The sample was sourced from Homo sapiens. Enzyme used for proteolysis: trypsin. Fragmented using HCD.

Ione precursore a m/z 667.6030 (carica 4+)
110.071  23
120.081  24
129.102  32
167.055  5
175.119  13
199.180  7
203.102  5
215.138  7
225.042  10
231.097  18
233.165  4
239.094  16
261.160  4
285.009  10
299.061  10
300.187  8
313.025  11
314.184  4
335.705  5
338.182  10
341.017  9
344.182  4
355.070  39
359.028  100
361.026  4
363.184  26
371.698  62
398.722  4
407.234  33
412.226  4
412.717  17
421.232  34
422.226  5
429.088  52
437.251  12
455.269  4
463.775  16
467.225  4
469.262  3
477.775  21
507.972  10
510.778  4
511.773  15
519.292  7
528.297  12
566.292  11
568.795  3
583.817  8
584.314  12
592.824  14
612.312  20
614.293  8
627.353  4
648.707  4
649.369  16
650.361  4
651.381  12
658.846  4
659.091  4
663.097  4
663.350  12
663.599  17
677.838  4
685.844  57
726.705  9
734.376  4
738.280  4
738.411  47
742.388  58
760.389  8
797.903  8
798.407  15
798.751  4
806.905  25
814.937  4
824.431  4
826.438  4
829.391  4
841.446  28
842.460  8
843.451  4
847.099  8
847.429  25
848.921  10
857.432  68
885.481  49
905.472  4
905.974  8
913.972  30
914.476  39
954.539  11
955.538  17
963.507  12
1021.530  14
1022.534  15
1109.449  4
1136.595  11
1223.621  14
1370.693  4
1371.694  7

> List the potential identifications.
KFLTHDVLTELFSNHFSTLVYR
Match confidence: very strong

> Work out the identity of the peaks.
857.432 [y14++]; 371.698 [b6++]; 742.388 [b6]; 685.844 [y11++]; 885.481 [y7]; 738.411 [y6]; 914.476 [y15++ isotope]; 421.232 [b7++]; 913.972 [y15++]; 841.446 [b7]; 363.184 [b6-NH3++]; 806.905 [y13++]; 120.081 [imm(F)]; 110.071 [imm(H)]; 477.775 [b8++]; 612.312 [y10++]; 231.097 [internal-TE]; 663.599 [p-NH3++++ isotope]; 412.717 [b7-NH3++]; 798.407 [y13-H2O++ isotope]; 511.773 [y8++]; 1022.534 [y8]; 592.824 [b10++]; 1223.621 [y10]; 175.119 [y1]; 663.350 [p-NH3++++]; 528.297 [b9++]; 963.507 [y16++]; 584.314 [b10-H2O++ isotope]; 437.251 [y3]; 651.381 [y5]; 1136.595 [y9]; 954.539 [b8]; 848.921 [y14-NH3++]; 338.182 [y2]; 726.705 [y18+++]; 797.903 [y13-H2O++]; 583.817 [b10-H2O++]; 905.974 [y15-NH3++ isotope]; 847.099 [y21+++]; 760.389 [y19+++]; 519.292 [b9-H2O++]; 1371.694 [y11 isotope]; 215.138 [internal-LT]; 203.102 [internal-TE-CO]; 1370.693 [y11]; 627.353 [b5]; 233.165 [internal-FL-CO]; 314.184 [b5++]; 905.472 [y15-NH3++]; 261.160 [internal-FL]; 663.097 [p-H2O++++]; 467.225 [internal-LTHD]; 344.182 [internal-LTE]; 412.226 [b7-H2O++]; 824.431 [b7-NH3]; 568.795 [y9++]; 469.262 [b8-NH3++]

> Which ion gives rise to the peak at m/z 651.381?
The peak at m/z 651.381 is assigned to y5, which represents the last 5 residues (TLVYR), charge 1+.

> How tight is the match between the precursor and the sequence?
The calculated m/z comes out at 667.6037, for an error of -1.0 ppm.